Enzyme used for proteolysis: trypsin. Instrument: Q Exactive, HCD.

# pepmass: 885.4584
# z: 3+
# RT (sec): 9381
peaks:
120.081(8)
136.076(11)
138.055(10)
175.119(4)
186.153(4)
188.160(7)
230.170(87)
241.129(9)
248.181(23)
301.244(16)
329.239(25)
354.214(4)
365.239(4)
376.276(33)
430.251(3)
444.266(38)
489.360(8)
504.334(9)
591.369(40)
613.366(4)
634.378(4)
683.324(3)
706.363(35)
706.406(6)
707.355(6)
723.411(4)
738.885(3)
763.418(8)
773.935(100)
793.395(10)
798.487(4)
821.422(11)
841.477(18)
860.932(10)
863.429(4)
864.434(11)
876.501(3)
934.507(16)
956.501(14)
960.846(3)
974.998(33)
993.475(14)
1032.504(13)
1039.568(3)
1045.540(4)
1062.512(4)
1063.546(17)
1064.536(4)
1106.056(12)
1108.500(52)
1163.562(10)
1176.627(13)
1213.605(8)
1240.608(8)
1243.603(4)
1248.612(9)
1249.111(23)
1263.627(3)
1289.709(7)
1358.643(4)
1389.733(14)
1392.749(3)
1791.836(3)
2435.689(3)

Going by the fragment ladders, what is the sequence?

The precursor sits at m/z 885.4584 with charge 3+, so the neutral mass is 2653.353 Da.

Starting from water plus a proton (19.018), the y series reads from the C-terminus:
y1 376.276: +357.258 = K(+229.16)
y2 504.334: +128.058 = Q
y3 591.369: +87.035 = S
y5 821.422: +230.053 = perhaps D + D
y6 934.507: +113.085 = L/I
y7 1063.546: +129.039 = E
y8 1176.627: +113.081 = L/I
y9 1289.709: +113.082 = L/I
MH+ - last y ion: 1364.65 = unidentified residues

b series from the N-terminal end, starting value H+ (1.007):
b1 329.239: +328.232 = V with the terminal +229.16
b2 444.266: +115.027 = D
b4 706.363: +262.097 = maybe D + F, or M + M; order not shown
b5 793.395: +87.032 = S
b6 864.434: +71.039 = A
b7 993.475: +129.041 = E
b8 1108.500: +115.025 = D

b 1108.500 plus y 1289.709 differs from the neutral mass plus two protons by 257.16 = maybe R + T; order not shown

The steps fix [TMT6plex]-VD<gap 262.097>SAED<gap 257.16>LLEL<gap 230.053>SQK[TMT6plex], where a mass stands for residues that they leave open. Mass does not tell L from I, so L stands for either.

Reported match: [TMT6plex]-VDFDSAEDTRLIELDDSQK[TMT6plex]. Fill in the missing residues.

262.097 Da is FD, whose residues add up to 262.095.
257.16 Da is TR, whose residues add up to 257.149.
230.053 Da is DD, whose residues add up to 230.054.
Peptide mass: 2653.349 Da (calculated).

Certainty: near certain, 99%
Fragment ions:
mz,ion
376.28,y1
504.33,y2
591.37,y3
821.42,y5
934.51,y6
1063.55,y7
1176.63,y8
1289.71,y9
723.41,y10 2+
773.94,y11 2+
1106.06,y17 2+
1163.56,y18 2+
329.24,b1
444.27,b2
706.36,b4
793.40,b5
864.43,b6
993.48,b7
1108.50,b8
683.32,b10 2+
860.93,b13 2+
975.00,b15 2+
1032.50,b16 2+
1045.54,y7-H2O
301.24,a1
120.08,F immonium
230.17,whole tag